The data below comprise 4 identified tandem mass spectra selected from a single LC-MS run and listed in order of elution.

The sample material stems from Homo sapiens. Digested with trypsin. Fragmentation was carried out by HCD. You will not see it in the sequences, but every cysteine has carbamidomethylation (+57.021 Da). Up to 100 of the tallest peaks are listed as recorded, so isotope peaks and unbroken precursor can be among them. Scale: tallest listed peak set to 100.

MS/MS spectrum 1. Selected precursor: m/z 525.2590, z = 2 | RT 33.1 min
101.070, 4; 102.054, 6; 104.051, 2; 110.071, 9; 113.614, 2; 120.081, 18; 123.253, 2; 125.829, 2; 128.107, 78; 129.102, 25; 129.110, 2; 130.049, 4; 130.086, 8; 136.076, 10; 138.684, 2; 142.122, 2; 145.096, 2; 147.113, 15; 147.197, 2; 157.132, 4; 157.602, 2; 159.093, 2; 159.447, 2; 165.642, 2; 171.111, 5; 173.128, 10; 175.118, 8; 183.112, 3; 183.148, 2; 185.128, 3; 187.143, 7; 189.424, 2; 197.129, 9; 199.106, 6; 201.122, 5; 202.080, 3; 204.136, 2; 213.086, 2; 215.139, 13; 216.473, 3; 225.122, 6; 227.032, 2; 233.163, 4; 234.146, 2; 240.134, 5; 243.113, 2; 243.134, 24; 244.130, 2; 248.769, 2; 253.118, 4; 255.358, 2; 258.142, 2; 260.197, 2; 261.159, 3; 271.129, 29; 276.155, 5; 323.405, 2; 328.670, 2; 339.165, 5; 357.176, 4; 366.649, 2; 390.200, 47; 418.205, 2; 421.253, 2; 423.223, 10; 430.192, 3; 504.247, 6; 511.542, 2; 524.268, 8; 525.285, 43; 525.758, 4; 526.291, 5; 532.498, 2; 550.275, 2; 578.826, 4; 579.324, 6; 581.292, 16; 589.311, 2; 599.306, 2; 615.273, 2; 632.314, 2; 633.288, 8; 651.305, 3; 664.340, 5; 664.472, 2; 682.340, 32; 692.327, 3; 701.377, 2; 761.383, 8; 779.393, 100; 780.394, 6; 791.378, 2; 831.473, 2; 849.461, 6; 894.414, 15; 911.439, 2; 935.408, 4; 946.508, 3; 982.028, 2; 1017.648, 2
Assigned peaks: imm(E) 102.054 | imm(F) 120.081 | a1 128.107 | y1-H2O 129.102 | a1 isotope 129.110 | y1-NH3 130.086 | y1 147.113 | int PT-CO 171.111 | int PT 199.106 | int DP 213.086 | a2 243.134 | b2-H2O 253.118 | y2-H2O 258.142 | b2 271.129 | y2 276.155 | int PTGT 357.176 | y7++ 390.200 | y3 423.223 | int PTGTF 504.247 | y5 581.292 | int PTGTFE 633.288 | y6 682.340 | y7-H2O 761.383 | y7 779.393 | y7 isotope 780.394 | y8 894.414
Putative IDs:
1. (ac)-LDPTGTFEK 0.99
From protein: 2,4-dienoyl-CoA reductase [(3E)-enoyl-CoA-producing], mitochondrial (DECR1, Q16698)
Order taken from the database: G5-T6

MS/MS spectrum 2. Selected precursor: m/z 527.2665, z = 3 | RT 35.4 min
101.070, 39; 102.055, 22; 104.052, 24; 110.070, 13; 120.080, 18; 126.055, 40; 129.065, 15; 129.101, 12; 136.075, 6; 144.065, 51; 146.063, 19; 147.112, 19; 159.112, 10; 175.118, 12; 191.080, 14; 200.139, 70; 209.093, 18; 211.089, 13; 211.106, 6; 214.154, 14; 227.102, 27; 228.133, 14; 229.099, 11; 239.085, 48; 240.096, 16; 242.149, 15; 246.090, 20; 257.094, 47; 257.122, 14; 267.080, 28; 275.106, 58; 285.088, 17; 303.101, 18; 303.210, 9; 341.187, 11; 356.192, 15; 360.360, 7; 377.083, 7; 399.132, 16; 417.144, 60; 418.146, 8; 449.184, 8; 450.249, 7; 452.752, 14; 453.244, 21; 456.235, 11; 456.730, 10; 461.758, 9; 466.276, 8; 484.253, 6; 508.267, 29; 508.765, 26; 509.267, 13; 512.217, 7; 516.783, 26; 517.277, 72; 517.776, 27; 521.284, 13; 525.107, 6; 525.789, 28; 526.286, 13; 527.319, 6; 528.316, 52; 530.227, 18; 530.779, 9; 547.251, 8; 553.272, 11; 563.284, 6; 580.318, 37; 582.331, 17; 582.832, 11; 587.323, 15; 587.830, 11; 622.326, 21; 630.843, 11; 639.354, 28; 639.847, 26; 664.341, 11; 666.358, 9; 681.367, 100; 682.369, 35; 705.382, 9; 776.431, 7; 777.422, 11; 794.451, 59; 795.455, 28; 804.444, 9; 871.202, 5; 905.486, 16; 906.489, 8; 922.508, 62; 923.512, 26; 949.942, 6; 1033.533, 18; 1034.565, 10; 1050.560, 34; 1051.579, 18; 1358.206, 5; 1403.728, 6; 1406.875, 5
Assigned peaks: imm(Q) 101.070 | imm(E) 102.055 | imm(M) 104.052 | y1-H2O 129.101 | imm(Y) 136.075 | a1 144.065 | y1 147.112 | int NI-CO 200.139 | int IQ-CO 214.154 | int NI 228.133 | int IQ 242.149 | int MN 246.090 | int QQ 257.122 | a2 275.106 | b2-H2O 285.088 | b2 303.101 | y2 303.210 | y5++ 341.187 | int NIQ 356.192 | b3-H2O 399.132 | b3 417.144 | b3 isotope 418.146 | y7-H2O++ 452.752 | y7-NH3++ 453.244 | y7++ 461.758 | y3 466.276 | int NIQQ 484.253 | b4-H2O 512.217 | y8-H2O++ 516.783 | y8-NH3++ 517.277 | y8-NH3++ isotope 517.776 | b4 530.227 | y4 580.318 | y9++ 582.331 | y9++ isotope 582.832 | y10-NH3++ 630.843 | y10++ 639.354 | y5-NH3 664.341 | y5 681.367 | y5 isotope 682.369 | y6-H2O 776.431 | y6-NH3 777.422 | y6 794.451 | y6 isotope 795.455 | y7-NH3 905.486 | y7-NH3 isotope 906.489 | y7 922.508 | y7 isotope 923.512 | y8-NH3 1033.533 | y8 1050.560
Putative IDs:
1. (ac)-EMNIQQLTNYRK 0.99
From protein: Calretinin (CALB2, P22676)
Order taken from the database: E1-M2

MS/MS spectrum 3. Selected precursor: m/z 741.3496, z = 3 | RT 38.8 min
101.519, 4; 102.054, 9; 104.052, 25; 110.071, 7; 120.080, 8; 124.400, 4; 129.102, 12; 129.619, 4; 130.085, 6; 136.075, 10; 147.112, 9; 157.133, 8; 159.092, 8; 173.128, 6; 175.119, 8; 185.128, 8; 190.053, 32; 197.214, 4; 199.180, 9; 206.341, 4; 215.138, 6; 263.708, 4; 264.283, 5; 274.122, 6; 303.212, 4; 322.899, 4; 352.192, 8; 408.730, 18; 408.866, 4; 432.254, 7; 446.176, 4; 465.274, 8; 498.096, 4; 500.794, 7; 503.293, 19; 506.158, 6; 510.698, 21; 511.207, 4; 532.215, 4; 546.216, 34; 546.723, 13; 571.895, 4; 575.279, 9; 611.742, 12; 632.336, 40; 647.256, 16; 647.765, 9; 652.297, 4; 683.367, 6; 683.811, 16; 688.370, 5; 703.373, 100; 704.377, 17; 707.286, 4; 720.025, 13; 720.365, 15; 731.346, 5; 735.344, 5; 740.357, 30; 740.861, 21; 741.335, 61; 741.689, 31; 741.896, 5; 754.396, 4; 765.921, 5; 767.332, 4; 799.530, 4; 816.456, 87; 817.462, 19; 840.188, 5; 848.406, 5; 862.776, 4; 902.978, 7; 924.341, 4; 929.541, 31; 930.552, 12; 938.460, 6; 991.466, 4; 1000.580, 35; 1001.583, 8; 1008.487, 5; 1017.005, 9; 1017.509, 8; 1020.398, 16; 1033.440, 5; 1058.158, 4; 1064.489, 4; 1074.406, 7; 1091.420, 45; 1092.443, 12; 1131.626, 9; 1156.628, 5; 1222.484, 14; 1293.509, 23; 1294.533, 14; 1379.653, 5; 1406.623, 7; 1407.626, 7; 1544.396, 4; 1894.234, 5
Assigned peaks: imm(E) 102.054 | imm(M) 104.052 | y1-H2O 129.102 | y1-NH3 130.085 | y1 147.112 | int AL-CO 157.133 | int AL 185.128 | b1 190.053 | int AMA 274.122 | y2 303.212 | y6++ 352.192 | y7++ 408.730 | y3 432.254 | b8++ 446.176 | y8++ 465.274 | y9++ 500.794 | y4 503.293 | b4 506.158 | b9++ 510.698 | b10++ 546.216 | b10++ isotope 546.723 | b11++ 611.742 | y5 632.336 | b12++ 647.256 | y6 703.373 | y6 isotope 704.377 | p-H2O+++ 735.344 | y7 816.456 | y7 isotope 817.462 | y8 929.541 | y8 isotope 930.552 | y9 1000.580 | y9 isotope 1001.583 | y19-NH3++ 1008.487 | y19++ 1017.005 | y19++ isotope 1017.509 | b9 1020.398 | b10-NH3 1074.406 | b10 1091.420 | y10 1131.626 | b11 1222.484 | b12 1293.509
Putative IDs:
1. (ac)-M(ox)DNSGKEAEAMALLAEAERK 0.99
From protein: Alpha-soluble NSF attachment protein (NAPA, P54920)
Order taken from the database: D2-S4, G5-A8

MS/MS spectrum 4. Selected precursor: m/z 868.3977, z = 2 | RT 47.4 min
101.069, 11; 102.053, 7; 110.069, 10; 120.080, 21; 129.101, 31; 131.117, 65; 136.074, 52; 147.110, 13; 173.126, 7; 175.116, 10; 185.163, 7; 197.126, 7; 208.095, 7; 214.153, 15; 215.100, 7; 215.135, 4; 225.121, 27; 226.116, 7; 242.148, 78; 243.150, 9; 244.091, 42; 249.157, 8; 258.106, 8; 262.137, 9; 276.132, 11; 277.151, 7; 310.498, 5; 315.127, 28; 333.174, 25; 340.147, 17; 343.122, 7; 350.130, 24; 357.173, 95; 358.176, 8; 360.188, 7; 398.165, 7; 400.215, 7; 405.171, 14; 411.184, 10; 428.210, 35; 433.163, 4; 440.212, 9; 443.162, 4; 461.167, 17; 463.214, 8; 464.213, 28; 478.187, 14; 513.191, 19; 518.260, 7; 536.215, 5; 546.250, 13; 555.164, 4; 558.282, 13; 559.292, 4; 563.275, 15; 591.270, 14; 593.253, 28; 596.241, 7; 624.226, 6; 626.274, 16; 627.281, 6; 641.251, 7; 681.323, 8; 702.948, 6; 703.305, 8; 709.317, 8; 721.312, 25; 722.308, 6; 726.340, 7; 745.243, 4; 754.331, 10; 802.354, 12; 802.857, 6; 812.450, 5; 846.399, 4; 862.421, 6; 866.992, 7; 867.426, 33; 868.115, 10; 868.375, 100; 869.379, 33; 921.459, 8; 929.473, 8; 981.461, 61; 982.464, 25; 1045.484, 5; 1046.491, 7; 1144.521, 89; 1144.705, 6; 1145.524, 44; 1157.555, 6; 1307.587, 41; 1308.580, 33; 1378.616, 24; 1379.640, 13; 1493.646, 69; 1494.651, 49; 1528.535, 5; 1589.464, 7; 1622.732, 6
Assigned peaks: imm(Q) 101.069 | imm(E) 102.053 | imm(F) 120.080 | y1-H2O 129.101 | imm(Y) 136.074 | y1 147.110 | a2 214.153 | b2-NH3 225.121 | b2 242.148 | b2 isotope 243.150 | int QD 244.091 | int YI-CO 249.157 | int QE 258.106 | y2 262.137 | int FQ 276.132 | int YI 277.151 | int QDA 315.127 | y3 333.174 | b3-NH3 340.147 | int DAY 350.130 | b3 357.173 | b3 isotope 358.176 | int AYY 398.165 | a4 400.215 | int FQE 405.171 | b4-NH3 411.184 | b4 428.210 | int YYI 440.212 | y4 464.213 | int QDAY 478.187 | int DAYY 513.191 | int FQEM 536.215 | a5 563.275 | b5 591.270 | y5 593.253 | y6-H2O 703.305 | y6 721.312 | a6 726.340 | b6 754.331 | y13-H2O++ 802.354 | y13-H2O++ isotope 802.857 | y8 981.461 | y8 isotope 982.464 | y9 1144.521 | y9 isotope 1145.524 | y10 1307.587 | y10 isotope 1308.580 | y11 1378.616 | y12 1493.646 | y12 isotope 1494.651
Putative IDs:
1. LQDAYYIFQEMADK at M+1 0.90
From protein: Coatomer subunit epsilon (COPE, O14579)
Order taken from the database: L1-Q2, I7-F8